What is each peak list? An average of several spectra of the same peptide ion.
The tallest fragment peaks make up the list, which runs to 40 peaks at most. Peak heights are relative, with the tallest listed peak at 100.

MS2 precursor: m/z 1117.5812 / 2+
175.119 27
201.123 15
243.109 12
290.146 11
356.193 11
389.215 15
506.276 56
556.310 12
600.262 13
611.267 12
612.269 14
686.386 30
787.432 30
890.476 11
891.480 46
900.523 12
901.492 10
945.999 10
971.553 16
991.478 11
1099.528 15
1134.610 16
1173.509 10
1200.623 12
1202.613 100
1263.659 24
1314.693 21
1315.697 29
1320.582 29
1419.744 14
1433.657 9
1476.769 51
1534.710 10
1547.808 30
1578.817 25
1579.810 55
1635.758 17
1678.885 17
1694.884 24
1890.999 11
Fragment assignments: y_1 (175.119); b_2 (201.123); y_3 (389.215); y_2 (290.146); y_9 (991.478)
Best candidate: TVIN(deam)QVTYLPIASEVTDVN(deam)R - 0.90
PTMs: deamidation on N4 and deamidation on N19; Elemental formula: C98H160N24O35; Organism: Escherichia coli

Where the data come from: Sample organism: Escherichia coli. Ion dissociation was performed by HCD.